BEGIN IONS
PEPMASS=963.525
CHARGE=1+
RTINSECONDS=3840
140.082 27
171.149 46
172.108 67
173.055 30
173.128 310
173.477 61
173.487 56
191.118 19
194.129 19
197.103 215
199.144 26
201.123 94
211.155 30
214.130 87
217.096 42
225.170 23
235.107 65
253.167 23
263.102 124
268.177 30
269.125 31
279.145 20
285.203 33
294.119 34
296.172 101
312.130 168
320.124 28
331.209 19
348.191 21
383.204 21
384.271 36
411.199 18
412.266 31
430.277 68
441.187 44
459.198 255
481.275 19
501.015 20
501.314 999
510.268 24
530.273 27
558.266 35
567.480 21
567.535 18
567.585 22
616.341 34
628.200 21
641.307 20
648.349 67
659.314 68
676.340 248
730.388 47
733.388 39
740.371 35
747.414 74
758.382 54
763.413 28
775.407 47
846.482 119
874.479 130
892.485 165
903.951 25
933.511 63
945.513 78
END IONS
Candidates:
- SIFDGRVVA 0.99
Calculated monoisotopic mass: 962.5185 Da; Matched intensity: 58%; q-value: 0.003; Measured neutral mass: 962.518 Da; Order taken from the database: S1-I2, G5-R6
Peak assignments: y5 (501.314), y6 (616.341), y7 (763.413), b2 (201.123), b3 (348.191), b6 (676.340), b7 (775.407), b8 (874.479), b6-NH3 (659.314), b7-NH3 (758.382), a2 (173.128), a6 (648.349), a7 (747.414), a8 (846.482), precursor-H2O (945.513), internal VV-CO (171.149), internal DG (173.055), internal VV (199.144), internal GR (214.130), internal FD-CO (235.107), internal FD (263.102), internal FDG (320.124), internal GRVV (412.266)

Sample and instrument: Material from Homo sapiens was analysed. Conditions of this sample: run type: fraction series; strain: SK-N-MC expressing HLA-A*02:01; material: cells; health: Ewing sarcoma; treatment: untreated; extract: HLA class I peptides (bb7.2 immunoprecipitation); fraction: 10. No enzymatic digestion preceded the measurement of these peptides. Data were collected on Orbitrap Fusion.